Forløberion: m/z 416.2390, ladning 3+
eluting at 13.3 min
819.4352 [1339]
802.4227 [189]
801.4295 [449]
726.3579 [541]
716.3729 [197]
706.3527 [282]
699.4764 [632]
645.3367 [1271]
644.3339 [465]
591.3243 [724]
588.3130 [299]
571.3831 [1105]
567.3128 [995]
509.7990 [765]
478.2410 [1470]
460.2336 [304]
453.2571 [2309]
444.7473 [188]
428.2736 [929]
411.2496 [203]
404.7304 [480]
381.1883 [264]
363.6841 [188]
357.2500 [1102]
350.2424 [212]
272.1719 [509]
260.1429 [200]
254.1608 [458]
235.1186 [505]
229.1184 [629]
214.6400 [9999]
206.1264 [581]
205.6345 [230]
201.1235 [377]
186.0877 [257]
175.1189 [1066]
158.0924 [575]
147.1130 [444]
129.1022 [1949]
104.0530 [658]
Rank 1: HPLSREAPLAR (confidence 90%)
Modifications: none
Mass error: +0.8 ppm
Share of listed intensity explained: 8%
Cleavages seen: 3 of 10
From protein: Tetratricopeptide TPR_2 repeat protein (Amuc_0610, B2UPH0)
Location: 70-80
Protein's organism: Akkermansia muciniphila
Measured neutral mass: 1245.695 Da
Order taken from the database: H1-P2, L3-R5, E6-A10
Annotation: 175.1189 = y1; 591.3243 = b5; 158.0924 = y1-NH3; 235.1186 = b2

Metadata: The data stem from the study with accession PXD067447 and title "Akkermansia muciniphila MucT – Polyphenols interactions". Material from Akkermansia muciniphila ATCC BAA-835 was analysed. Recorded for this sample: strain: MucT (ATCC BAA-835); material: cells; medium: basal medium; treatment: vehicle control; time: 21 h. The proteins were cleaved with trypsin. Instrument: Orbitrap Exploris 480; fragmentation: HCD.